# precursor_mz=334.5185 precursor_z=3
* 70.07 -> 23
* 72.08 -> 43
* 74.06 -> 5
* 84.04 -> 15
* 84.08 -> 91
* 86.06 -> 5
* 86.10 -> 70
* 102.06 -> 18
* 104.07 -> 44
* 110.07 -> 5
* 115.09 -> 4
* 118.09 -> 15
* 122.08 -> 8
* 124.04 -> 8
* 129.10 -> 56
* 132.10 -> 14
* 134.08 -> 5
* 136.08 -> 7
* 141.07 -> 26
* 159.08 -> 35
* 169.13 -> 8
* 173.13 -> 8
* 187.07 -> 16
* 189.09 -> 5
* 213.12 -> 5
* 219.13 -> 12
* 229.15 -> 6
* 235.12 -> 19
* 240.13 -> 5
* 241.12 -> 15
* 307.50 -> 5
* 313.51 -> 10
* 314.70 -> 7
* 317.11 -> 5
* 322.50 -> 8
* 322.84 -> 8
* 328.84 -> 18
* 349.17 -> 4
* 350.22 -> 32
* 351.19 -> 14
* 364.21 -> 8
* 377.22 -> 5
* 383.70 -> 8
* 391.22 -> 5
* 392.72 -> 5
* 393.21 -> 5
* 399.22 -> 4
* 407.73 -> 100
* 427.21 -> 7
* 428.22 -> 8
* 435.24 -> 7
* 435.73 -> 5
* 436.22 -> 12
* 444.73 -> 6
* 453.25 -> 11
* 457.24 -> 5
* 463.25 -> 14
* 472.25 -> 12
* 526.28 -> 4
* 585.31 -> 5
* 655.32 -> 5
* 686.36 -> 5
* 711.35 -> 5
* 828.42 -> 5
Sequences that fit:
1. KEYKPHSI	good, 90%
Modifications: none | Monoisotopic mass: 1000.5342 Da | Matched intensity: 36% | Neutral mass: 1000.534 Da | Order taken from the database: K1-K4, P5-H6
Interpreted peaks:
* 132.10 = y(1)
* 219.13 = y(2)
* 453.25 = y(4)
* 435.73 = b(7)^2
* 435.24 = y(4)-18
* 428.22 = y(7)-18^2
* 240.13 = b(2)-18
* 241.12 = b(2)-17
* 383.70 = b(6)-17^2
* 427.21 = b(7)-17^2
* 393.21 = a(3)
* 328.84 = precursor-17^3
* 526.28 = internal-YKPH
* 70.07 = immonium P
* 84.04 = immonium E-18
* 84.08 = immonium K-17
* 86.10 = immonium L/I
* 102.06 = immonium E
* 110.07 = immonium H
* 136.08 = immonium Y

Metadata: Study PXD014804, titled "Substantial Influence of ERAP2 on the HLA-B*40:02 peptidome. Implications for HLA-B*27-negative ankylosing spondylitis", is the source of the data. The biological material was derived from Homo sapiens. Conditions of this sample: strain: HMy2.C1R transfected with HLA-B*40:02; material: B lymphoblastoid cells; extract: HLA class I-bound peptides (W6/32 immunoaffinity, acid elution). No protease step here; the peptides were measured undigested. For these measurements the instrument was Q Exactive and fragmentation was done by HCD.